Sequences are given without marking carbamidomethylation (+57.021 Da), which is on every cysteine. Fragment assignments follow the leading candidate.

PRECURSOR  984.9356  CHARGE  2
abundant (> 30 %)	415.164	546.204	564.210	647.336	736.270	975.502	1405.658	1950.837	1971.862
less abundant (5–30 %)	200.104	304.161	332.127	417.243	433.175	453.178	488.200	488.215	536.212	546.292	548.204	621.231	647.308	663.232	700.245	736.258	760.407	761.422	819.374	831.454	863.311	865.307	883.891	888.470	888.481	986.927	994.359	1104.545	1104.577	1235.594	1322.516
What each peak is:
- y2 +ER, 304.161
- y3 +I, 417.243
- y4 +E, 546.292
- y5 +T, 647.336
- y6 +I, 760.407
- y7 +A, 831.454
- y8 +G, 888.481
- y9 +S, 975.502
- y10 +E, 1104.545
- y13 +GDE, 1405.658
- y15++ +TM, 819.374
- y16++ +E, 883.891
- b3 +MAE, 332.127
- b4 +T, 433.175
- b5 +M, 564.210
- b6 +G, 621.231
- b7 +D, 736.258
- b8 +E, 865.307
- b9 +E, 994.359
- b13, 1322.516
- b4-H2O, 415.164
- b5-H2O, 546.204
Peptide call: MAETMGDEESGAITEIER [0.99]
Elemental formula: C78H129N21O34S2 | Calculated mass: 1967.8452 Da | Error: +5.8 ppm | Intensity explained: 62% | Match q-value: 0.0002 | Source protein: Conserved hypothetical cytosolic protein (CCNA_01139, A0A0H3C6K4) | Specificity: one end was not made by the enzyme

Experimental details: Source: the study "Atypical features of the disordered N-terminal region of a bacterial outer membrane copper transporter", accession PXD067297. The sample material stems from Caulobacter vibrioides NA1000. Recorded for this sample: strain: NA1000; medium: PYE. Protease used: trypsin. The peptides were measured on timsTOF Pro.